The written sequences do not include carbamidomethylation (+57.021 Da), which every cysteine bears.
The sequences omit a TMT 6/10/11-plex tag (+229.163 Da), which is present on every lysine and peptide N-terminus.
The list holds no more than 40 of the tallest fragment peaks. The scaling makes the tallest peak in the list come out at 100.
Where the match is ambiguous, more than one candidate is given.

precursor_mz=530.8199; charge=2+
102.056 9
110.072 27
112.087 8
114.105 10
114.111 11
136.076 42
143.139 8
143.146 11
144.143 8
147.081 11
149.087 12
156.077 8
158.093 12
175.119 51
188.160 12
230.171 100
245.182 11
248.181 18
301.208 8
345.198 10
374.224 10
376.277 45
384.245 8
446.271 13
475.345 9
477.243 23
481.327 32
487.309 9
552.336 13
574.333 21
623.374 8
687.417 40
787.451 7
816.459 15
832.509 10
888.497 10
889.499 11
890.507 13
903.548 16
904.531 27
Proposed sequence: SGLTQAVR, 0.95
Formula: C42[13C]4H82N13[15N]O14; Calculated monoisotopic mass: 1059.6239 Da; Explained intensity: 36%; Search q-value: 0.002; Protein: Oligoribonuclease, mitochondrial (REXO2, I3J0Q6); Position in protein: 130-137; Taxon: Oreochromis niloticus; Observed mass: 1059.625 Da; Order not shown by the fragments: S1-G2, T4-A6
Fragment assignments: [(175.119, "y1"), (574.333, "y5"), (687.417, "y6"), (374.224, "b2"), (487.309, "b3"), (787.451, "b6"), (158.093, "y1-NH3"), (112.087, "immonium R-NH3"), (230.171, "tag ion")]

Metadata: Species: Oreochromis niloticus niloticus. Sample conditions: fraction: 5. The protein sample was treated with trypsin for digestion. The instrument was Q Exactive, and the fragmentation method was HCD.